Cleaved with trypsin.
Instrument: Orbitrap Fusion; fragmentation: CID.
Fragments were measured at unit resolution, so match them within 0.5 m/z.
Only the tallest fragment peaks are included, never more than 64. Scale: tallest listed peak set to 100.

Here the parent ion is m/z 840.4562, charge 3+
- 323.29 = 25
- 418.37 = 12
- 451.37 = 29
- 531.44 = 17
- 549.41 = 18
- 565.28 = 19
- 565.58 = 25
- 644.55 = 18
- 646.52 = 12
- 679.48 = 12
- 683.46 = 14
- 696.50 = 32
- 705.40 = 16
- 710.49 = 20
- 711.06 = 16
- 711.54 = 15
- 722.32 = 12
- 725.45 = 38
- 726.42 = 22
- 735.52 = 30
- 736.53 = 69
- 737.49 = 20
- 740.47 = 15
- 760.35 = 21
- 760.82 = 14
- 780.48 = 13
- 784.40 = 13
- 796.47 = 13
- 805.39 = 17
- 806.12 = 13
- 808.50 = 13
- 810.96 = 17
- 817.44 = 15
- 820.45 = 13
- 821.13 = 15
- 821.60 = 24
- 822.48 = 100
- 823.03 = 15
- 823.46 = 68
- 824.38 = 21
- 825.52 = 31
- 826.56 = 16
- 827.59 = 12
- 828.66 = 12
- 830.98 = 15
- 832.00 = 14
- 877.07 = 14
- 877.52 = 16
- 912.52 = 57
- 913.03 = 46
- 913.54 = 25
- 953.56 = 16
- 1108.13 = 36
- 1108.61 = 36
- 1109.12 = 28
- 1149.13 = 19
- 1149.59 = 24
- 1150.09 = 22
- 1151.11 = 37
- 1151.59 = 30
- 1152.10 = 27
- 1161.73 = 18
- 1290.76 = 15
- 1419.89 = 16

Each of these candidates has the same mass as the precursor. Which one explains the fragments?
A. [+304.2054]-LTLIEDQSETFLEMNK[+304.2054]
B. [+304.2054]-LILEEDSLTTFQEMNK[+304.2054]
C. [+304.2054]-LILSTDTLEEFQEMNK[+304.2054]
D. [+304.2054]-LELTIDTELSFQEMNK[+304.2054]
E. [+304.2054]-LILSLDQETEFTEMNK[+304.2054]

C fits best. Tally of matched b and y ions: 6 for A, 9 for B, 13 for C, 8 for D and 8 for E.

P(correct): 99%
What each peak is: y1 +K[+304.2054] 451.37 | y2 +N 565.58 | y3 +M 696.50 | y4 +E 825.52 | y5 +Q 953.56 | y9^2 736.53 | b1 +[+304.2054]-L 418.37 | b2 +I 531.44 | b3 +L 644.55 | b8 1161.73 | b9 +E 1290.76 | b10 +E 1419.89 | b10^2 710.49 | b11^2 +F 784.40 | b13^2 +QE 912.52 | y3-NH3 679.48 | y4-NH3 808.50 | y4 isotope 826.56